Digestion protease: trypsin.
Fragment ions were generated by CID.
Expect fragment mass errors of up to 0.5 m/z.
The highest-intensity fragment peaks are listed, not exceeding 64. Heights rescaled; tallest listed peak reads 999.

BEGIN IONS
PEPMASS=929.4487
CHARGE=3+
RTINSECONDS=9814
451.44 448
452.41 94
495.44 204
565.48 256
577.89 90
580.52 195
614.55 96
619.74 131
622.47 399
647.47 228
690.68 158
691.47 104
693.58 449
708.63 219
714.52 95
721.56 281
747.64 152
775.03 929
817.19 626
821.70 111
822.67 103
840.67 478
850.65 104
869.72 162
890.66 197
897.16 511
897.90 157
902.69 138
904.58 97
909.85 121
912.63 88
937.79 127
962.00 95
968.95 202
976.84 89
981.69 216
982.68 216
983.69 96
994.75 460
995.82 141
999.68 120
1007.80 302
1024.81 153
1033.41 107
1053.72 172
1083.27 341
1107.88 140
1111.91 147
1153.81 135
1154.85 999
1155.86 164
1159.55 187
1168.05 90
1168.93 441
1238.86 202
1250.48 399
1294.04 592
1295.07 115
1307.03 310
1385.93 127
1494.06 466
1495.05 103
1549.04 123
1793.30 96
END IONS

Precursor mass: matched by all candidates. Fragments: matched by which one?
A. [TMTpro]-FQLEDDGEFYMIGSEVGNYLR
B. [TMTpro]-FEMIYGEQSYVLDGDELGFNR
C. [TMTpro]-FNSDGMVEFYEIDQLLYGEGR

Candidate A: [TMTpro]-FQLEDDGEFYMIGSEVGNYLR. Totals of matched b and y ions: 19 for A, 4 for B and 4 for C.

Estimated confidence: confident, 99%
Peak annotations:
m/z 451.44: y3
m/z 565.48: y4
m/z 580.52: b2
m/z 622.47: y5
m/z 693.58: b3
m/z 721.56: y6
m/z 775.03: y13^2 or b10^2
m/z 840.67: b11^2
m/z 850.65: y7
m/z 897.16: b12^2
m/z 937.79: b5 or y8
m/z 994.75: y9
m/z 995.82: y9 13C
m/z 1024.81: b15-H2O^2
m/z 1083.27: b16^2
m/z 1107.88: y10
m/z 1111.91: b17^2
m/z 1168.05: y20^2
m/z 1168.93: b18^2
m/z 1238.86: y11 or b8
m/z 1250.48: b19^2
m/z 1307.03: b20^2
m/z 1385.93: b9
m/z 1549.04: y13 or b10